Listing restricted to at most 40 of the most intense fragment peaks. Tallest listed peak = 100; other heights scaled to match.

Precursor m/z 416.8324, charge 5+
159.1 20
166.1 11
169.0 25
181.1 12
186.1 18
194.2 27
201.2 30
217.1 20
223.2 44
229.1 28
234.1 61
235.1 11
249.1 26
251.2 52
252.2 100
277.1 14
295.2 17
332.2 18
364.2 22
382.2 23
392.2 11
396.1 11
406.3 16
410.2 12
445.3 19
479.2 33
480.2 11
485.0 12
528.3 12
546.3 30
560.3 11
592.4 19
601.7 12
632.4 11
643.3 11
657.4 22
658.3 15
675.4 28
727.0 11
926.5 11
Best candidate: TGQPMIHIYLDK[Label:13C(6)15N(2)]ETGK[Label:13C(6)15N(2)]PK[Label:13C(6)15N(2)]
Est. probability: 0.99
Elemental formula: C74[13C]18H150N18[15N]6O27S
Monoisotopic mass: 2079.1249 Da
Mass error: +0.3 ppm
Intensity explained: 43%
Cleavages seen: 8 of 17
Species: Homo sapiens
Stretches of unproven order: T1-G2, Q3-I6, H7-L10, G15-K16, P17-K18
Ions assigned:
159.1 20 b2
166.1 11 ?
169.0 25 ?
181.1 12 ?
186.1 18 ?
194.2 27 ?
201.2 30 ?
217.1 20 ?
223.2 44 y4²⁺
229.1 28 ?
234.1 61 y2-H2O
235.1 11 ?
249.1 26 ?
251.2 52 ?
252.2 100 y2
277.1 14 ?
295.2 17 ?
332.2 18 ?
364.2 22 ?
382.2 23 ?
392.2 11 ?
396.1 11 ?
406.3 16 y7²⁺
410.2 12 ?
445.3 19 y4
479.2 33 ?
480.2 11 ?
485.0 12 y12³⁺
528.3 12 y5-H2O
546.3 30 y5
560.3 11 ?
592.4 19 ?
601.7 12 ?
632.4 11 ?
643.3 11 ?
657.4 22 y6-H2O
658.3 15 ?
675.4 28 y6
727.0 11 y12²⁺
926.5 11 y8

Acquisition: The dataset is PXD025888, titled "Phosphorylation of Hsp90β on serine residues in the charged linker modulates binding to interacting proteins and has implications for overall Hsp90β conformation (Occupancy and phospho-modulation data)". The sample was obtained from Homo sapiens. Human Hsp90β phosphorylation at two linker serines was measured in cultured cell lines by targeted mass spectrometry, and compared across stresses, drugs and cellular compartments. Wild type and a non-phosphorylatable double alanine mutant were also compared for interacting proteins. Note that the instrument was Orbitrap Fusion. Fragment masses are of low resolution, good to about 0.5 m/z.